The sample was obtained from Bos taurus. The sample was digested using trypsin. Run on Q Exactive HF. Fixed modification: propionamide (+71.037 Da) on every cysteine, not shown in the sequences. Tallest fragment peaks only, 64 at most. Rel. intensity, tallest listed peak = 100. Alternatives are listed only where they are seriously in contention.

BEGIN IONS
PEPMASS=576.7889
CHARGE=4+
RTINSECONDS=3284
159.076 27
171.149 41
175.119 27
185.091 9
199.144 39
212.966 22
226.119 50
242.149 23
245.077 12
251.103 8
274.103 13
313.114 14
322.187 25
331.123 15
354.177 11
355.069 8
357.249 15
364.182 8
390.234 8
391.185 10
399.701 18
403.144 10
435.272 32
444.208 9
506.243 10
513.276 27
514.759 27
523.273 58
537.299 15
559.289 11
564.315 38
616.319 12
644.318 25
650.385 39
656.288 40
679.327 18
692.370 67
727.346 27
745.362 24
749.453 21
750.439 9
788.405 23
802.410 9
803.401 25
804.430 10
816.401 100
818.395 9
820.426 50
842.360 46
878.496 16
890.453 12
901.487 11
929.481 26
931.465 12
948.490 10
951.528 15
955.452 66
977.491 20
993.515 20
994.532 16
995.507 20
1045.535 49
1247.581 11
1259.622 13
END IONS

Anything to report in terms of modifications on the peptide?
The answer is no.

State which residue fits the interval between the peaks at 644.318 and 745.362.
The peaks are 101.044 apart, matching threonine (T) with residue mass 101.048.

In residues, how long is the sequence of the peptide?
Residue count: 19.

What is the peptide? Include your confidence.
IRENMTALQSDPQQQELFR
P(correct): 99%
Could also be: none in contention

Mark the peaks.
[(175.119, "y1"), (226.119, "internal-PQ"), (242.149, "internal-LQ"), (313.114, "internal-QSD-H2O"), (322.187, "y2"), (331.123, "internal-QSD"), (354.177, "internal-PQQ"), (364.182, "b6-H2O++"), (399.701, "b7-H2O++"), (435.272, "y3"), (444.208, "internal-LQSD"), (513.276, "b4"), (514.759, "y8-NH3++"), (523.273, "y8++"), (564.315, "y4"), (616.319, "a5"), (644.318, "b5"), (679.327, "y11-H2O++"), (692.370, "y5"), (727.346, "b6-H2O"), (745.362, "b6"), (788.405, "a7"), (802.410, "y6-H2O"), (803.401, "y6-NH3"), (816.401, "b7"), (820.426, "y6"), (901.487, "a8"), (929.481, "b8"), (931.465, "y7-NH3"), (948.490, "y7"), (1045.535, "y8"), (1247.581, "y10")]
Another precursor seems to contribute: SADEVLFSGVK (2+), giving b2 159.076, b3 274.103, y4 390.234, b4 403.144, y5 537.299, y6 650.385, y7 749.453, y8 878.496